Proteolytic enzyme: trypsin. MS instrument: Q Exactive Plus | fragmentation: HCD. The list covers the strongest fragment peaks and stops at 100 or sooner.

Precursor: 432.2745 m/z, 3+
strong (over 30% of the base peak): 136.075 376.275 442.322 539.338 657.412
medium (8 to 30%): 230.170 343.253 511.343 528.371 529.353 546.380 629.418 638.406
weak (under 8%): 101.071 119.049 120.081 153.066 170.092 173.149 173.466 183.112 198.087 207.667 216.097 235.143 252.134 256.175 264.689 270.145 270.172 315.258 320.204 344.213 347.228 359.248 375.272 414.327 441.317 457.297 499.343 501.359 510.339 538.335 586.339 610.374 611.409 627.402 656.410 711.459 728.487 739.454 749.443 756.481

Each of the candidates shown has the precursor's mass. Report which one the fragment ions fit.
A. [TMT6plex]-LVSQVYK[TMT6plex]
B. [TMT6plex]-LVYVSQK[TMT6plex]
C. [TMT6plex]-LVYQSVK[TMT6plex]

It is A, [TMT6plex]-LVSQVYK[TMT6plex]. Matched b and y ion counts: 9 for A, 3 for B and 3 for C.

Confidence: 99%
Assignments:
* 539.338 = y2
* 376.275 = y1
* 657.412 = b4
* 442.322 = b2
* 136.075 = Y immonium
* 343.253 = b1
* 529.353 = b3
* 511.343 = b3-H2O
* 638.406 = y3
* 230.170 = tag ion
* 629.418 = a4
* 315.258 = a1
* 756.481 = b5
* 414.327 = a2
* 270.172 = y2 2+
* 501.359 = a3
* 728.487 = a5
* 749.443 = y4-NH3
* 198.087 = int(SQ-H2O)
* 101.071 = Q immonium
* 216.097 = int(SQ)
* 739.454 = b5-NH3
* 359.248 = y1-NH3